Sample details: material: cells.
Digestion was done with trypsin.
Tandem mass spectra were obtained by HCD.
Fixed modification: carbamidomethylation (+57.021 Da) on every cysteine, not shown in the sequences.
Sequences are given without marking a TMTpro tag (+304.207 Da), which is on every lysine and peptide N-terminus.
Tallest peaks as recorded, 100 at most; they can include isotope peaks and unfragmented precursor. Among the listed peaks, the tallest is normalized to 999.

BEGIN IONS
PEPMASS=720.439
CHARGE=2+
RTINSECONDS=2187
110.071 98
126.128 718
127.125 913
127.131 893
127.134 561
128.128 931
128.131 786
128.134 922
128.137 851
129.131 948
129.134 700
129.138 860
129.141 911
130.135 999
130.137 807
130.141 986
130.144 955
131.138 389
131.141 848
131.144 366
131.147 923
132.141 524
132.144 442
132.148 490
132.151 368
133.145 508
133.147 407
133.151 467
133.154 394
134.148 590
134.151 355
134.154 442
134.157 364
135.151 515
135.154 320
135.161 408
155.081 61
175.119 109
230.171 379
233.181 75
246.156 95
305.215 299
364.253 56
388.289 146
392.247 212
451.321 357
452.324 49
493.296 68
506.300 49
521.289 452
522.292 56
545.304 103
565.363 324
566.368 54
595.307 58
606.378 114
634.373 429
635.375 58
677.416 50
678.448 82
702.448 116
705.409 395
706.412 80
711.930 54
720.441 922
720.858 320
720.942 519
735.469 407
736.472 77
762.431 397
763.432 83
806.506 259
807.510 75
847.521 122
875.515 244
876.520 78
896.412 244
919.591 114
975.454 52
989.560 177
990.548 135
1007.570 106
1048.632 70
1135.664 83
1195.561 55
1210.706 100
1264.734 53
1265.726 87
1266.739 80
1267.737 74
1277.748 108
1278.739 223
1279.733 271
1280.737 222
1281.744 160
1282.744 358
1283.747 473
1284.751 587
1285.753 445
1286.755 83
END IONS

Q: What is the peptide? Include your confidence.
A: SELAGLNK
Estimated probability: 99%

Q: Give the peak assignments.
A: tag reporter (126.128); tag reporter (127.125); tag reporter (127.131); tag reporter (127.134); tag reporter (128.128); tag reporter (128.131); tag reporter (128.134); tag reporter (128.137); tag reporter (129.131); tag reporter (129.134); tag reporter (129.138); tag reporter (129.141); tag reporter (130.135); tag reporter (130.137); tag reporter (130.141); tag reporter (130.144); tag reporter (131.138); tag reporter (131.141); tag reporter (131.144); tag reporter (131.147); tag reporter (132.141); tag reporter (132.144); tag reporter (132.148); tag reporter (132.151); tag reporter (133.145); tag reporter (133.147); tag reporter (133.151); tag reporter (133.154); tag reporter (134.148); tag reporter (134.151); tag reporter (134.154); tag reporter (134.157); tag reporter (135.151); tag reporter (135.154); tag reporter (135.161); whole tag (305.215); a1 (364.253); b1 (392.247); y1 (451.321); y1 13C (452.324); a2 (493.296); b2 (521.289); b2 13C (522.292); y2 (565.363); y2 13C (566.368); a3 (606.378); b3 (634.373); b3 13C (635.375); a4 (677.416); y3 (678.448); b4 (705.409); b4 13C (706.412); precursor-NH3^2+ (711.930); precursor^2+ (720.441); precursor^2+ 13C (720.942); y4 (735.469); y4 13C (736.472); b5 (762.431); b5 13C (763.432); y5 (806.506); y5 13C (807.510); a6 (847.521); b6 (875.515); b6 13C (876.520); y6 (919.591); b7 (989.560); y7 (1048.632)

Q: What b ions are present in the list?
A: b1, b2, b3, b4, b5, b6 and b7.

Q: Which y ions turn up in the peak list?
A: y1, y2, y3, y4, y5, y6 and y7.

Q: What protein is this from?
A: GRIP and coiled-coil domain-containing protein 2 (GCC2, Q8IWJ2), residues 406 to 413.

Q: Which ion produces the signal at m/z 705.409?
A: m/z 705.409 is labelled b4, which refers to the first 4 residues (SELA), charge 1+.